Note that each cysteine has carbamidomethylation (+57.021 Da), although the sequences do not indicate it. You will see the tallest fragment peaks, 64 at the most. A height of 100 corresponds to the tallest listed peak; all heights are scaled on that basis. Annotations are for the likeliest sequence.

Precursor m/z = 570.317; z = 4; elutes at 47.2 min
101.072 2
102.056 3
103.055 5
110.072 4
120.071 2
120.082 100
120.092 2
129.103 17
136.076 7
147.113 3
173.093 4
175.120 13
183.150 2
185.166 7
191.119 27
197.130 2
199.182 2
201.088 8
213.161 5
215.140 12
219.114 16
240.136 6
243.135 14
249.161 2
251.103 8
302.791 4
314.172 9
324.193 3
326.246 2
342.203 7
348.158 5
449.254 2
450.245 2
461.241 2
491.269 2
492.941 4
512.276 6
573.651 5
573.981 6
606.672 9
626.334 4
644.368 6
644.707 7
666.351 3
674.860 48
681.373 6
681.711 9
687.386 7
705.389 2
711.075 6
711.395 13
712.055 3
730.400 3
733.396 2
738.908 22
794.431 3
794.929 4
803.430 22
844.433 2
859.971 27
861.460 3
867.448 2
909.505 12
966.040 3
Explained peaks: {"y1 +R": 175.120, "y7": 867.448, "y8^2 +R": 512.276, "y10^2 +LD": 626.334, "y11^2 +P": 674.860, "y11^3": 450.245, "y12^2 +K": 738.908, "y12^3": 492.941, "y13^2 +E": 803.430, "y14^2 +L": 859.971, "y14^3": 573.651, "y15^2 +V": 909.505, "y15^3": 606.672, "y16^2 +L": 966.040, "y16^3": 644.368, "y17^3 +E": 687.386, "b2 +FA": 219.114, "b3 +E": 348.158, "b4 +L": 461.241, "y11-NH3^2": 666.351, "y12-NH3^2": 730.400, "y13-H2O^2": 794.431, "a2": 191.119, "internal-AE-CO": 173.093, "internal-LV-CO": 185.166, "internal-AE": 201.088, "internal-LV": 213.161, "internal-EL-CO": 215.140, "internal-EL": 243.135, "internal-AEL": 314.172, "internal-ELV-H2O": 324.193, "internal-LVL": 326.246, "internal-ELV": 342.203, "imm. Q": 101.072, "imm. E": 102.056, "imm. H": 110.072, "imm. F": 120.082, "y14^3 isotope": 573.981, "y16^3 isotope": 644.707, "y13-H2O^2 isotope": 794.929}
Possible identities:
1. FAELVLEKPLDREQQAVHR - 0.99
Chemical formula: C101H164N30O30; Theoretical neutral mass: 2277.2230 Da; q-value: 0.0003; Stretches of unproven order: F1-A2, L10-D11, E13-H18

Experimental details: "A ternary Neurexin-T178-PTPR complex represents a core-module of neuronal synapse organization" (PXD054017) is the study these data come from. Species in the dataset: Mus musculus and Rattus norvegicus. enzyme=trypsin. The fragmentation method was HCD.